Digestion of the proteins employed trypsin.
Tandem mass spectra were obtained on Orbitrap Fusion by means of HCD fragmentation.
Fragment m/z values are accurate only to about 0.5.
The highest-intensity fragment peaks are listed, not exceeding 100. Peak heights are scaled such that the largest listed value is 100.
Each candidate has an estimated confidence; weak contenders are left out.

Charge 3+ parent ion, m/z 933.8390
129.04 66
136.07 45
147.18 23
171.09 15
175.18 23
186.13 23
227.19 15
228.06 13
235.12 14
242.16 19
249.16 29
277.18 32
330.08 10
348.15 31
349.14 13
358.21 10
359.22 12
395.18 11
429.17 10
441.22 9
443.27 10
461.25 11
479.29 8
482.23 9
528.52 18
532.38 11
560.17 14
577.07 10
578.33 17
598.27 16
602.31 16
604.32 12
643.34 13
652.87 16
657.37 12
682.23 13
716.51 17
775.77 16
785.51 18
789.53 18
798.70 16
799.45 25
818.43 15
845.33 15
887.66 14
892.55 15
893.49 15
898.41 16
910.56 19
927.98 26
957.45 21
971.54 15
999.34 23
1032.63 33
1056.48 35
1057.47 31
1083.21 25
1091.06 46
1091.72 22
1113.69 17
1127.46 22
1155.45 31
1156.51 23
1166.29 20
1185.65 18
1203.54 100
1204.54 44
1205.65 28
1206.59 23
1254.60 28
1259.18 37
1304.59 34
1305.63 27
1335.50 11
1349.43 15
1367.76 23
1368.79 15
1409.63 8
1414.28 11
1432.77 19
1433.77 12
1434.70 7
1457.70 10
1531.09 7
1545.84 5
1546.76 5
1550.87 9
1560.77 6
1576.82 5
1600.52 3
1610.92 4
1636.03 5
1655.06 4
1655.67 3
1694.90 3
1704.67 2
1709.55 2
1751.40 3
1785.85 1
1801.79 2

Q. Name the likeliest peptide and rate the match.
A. GLIGKEEDDVVVIKTPGGEVEFEVIK (0.98)

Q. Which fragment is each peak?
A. 129.04 y1-18, 147.18 y1, 171.09 b2, 235.12 b5^2, 242.16 y2-18, 359.22 y3, 441.22 a5, 479.29 b9^2, 578.33 b11^2, 598.27 b6, 602.31 y11^2, 652.87 y12^2, 927.98 precursor-18^3, 957.45 b9, 1056.48 b10, 1083.21 b21^2, 1155.45 b11, 1166.29 y21^2, 1185.65 y11-18, 1203.54 y11, 1204.54 y11 isotope, 1254.60 b12, 1304.59 y12, 1305.63 y12 isotope, 1367.76 b13, 1368.79 b13 isotope, 1432.77 y13, 1433.77 y13 isotope, 1545.84 y14, 1546.76 y14 isotope

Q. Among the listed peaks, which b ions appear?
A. b2, b5, b6, b9, b10, b11, b12, b13 and b21.

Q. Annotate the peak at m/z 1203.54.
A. m/z 1203.54: y11, the last 11 residues (PGGEVEFEVIK), charge 1+.